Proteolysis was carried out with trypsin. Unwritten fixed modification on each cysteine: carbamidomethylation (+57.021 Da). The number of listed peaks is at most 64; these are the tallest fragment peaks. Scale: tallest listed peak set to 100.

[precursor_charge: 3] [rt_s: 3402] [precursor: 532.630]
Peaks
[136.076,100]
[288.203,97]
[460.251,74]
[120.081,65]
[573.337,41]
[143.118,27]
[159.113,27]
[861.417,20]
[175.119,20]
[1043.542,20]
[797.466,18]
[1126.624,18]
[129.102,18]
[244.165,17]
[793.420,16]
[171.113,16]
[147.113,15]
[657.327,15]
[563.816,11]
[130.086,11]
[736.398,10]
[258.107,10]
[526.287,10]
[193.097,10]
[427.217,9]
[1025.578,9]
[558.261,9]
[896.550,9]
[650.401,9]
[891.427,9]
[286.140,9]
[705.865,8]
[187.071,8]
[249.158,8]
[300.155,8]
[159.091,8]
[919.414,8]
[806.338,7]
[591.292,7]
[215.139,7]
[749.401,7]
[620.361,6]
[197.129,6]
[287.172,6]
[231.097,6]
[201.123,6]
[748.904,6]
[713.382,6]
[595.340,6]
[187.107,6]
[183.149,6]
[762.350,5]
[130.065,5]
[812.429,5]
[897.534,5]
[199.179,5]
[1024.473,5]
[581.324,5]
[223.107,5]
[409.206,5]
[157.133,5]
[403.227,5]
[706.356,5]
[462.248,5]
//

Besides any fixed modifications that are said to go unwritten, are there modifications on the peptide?
No, none to report.

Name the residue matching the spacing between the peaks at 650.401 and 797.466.
Measured gap 147.065 versus residue mass 147.068: a match to phenylalanine (F).

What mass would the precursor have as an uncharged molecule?
Taking the proton mass 1.00728 off the m/z and then multiplying by 3 gives 1594.868 Da.

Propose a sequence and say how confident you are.
VADAITEVFSLFKR [99%]

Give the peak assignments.
120.081 -> imm(F), 143.118 -> a2, 171.113 -> b2, 175.119 -> y1, 258.107 -> ADA internal, 286.140 -> b3, 300.155 -> DAI internal, 563.816 -> y9^2, 620.361 -> y10^2, 650.401 -> y5, 748.904 -> y13^2, 749.401 -> y13^2 13C, 797.466 -> y6, 1025.578 -> y8, 1126.624 -> y9

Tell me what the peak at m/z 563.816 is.
The signal at m/z 563.816 is annotated y9^2: the last 9 residues (TEVFSLFKR), charge 2+.

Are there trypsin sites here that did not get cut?
1, located after K13.